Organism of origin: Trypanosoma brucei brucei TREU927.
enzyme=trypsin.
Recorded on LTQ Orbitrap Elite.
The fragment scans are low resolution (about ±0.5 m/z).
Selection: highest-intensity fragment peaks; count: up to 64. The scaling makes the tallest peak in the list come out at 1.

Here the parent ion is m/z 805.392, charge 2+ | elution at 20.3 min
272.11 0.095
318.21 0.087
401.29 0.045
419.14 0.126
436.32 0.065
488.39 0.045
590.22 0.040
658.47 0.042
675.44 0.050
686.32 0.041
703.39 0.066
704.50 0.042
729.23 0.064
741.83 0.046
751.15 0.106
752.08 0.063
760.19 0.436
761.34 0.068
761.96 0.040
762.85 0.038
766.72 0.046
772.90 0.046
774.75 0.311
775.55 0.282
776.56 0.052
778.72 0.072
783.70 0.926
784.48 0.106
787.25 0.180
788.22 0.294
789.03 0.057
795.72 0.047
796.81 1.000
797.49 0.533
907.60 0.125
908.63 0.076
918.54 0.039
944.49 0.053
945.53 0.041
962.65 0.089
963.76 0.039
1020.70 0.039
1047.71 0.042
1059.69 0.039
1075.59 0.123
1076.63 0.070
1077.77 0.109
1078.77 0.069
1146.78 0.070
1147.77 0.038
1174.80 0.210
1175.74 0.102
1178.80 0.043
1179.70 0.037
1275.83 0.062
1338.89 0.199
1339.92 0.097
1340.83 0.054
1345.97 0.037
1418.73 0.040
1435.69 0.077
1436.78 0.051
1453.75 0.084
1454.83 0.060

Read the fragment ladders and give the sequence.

Precursor at m/z 805.392 and 2+, hence neutral mass 1608.769 Da.

Take water plus a proton (19.018) as the start and read the y series from the C-terminus:
y ion 436.32: +417.30 = residues left unassigned
y ion 907.60: +471.28 = residues left unassigned
y ion 1020.70: +113.10 = L/I
y ion 1077.77: +57.07 = G
y ion 1178.80: +101.03 = T
y ion 1338.89: +160.09 = C(+57.02)
y ion 1453.75: +114.86 = D
From the last y ion up to MH+: 156.03 = R

In the b series, reading runs from the N-terminus and begins at a proton (1.007):
b2 272.11: +271.10 = maybe D + R; order not shown
b ion 703.39: +431.28 = residues left unassigned
b ion 962.65: +259.26 = maybe C(+57.02) + V, or K/Q + M; order not shown
b ion 1075.59: +112.94 = L/I
b ion 1174.80: +99.21 = V
b ion 1275.83: +101.03 = T
Mass difference, last b ion to MH+ minus H2O: 315.94 = maybe C(+57.02) + R; order not shown

Partial sequence: RDC[Carbamidomethyl]TGL{259.26}LVT{315.94}. Leu and Ile weigh the same, so both are written L.

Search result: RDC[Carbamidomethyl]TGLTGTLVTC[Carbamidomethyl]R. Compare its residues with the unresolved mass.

TGT weighs 259.117, for the gap of 259.26.
C[Carbamidomethyl]R weighs 316.132, for the gap of 315.94.
The peptide's calculated mass is 1608.771 Da.

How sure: secure
Ions assigned: y3 at 436.32, y8 at 907.60, y9 at 1020.70, y10 at 1077.77, y11 at 1178.80, y12 at 1338.89, y13 at 1453.75, b2 at 272.11, b6 at 703.39, b9 at 962.65, b10 at 1075.59, b11 at 1174.80, b12 at 1275.83, y2-NH3 at 318.21, y10-H2O at 1059.69, b6-NH3 at 686.32, b9-H2O at 944.49, b13-NH3 at 1418.73, a6 at 675.44, a10 at 1047.71, a11 at 1146.78, precursor-H2O 2+ at 796.81, y8 isotope at 908.63, b9 isotope at 963.76, b10 isotope at 1076.63, y10 isotope at 1078.77, b11 isotope at 1175.74, y11 isotope at 1179.70, y12 isotope at 1339.92, y13 isotope at 1454.83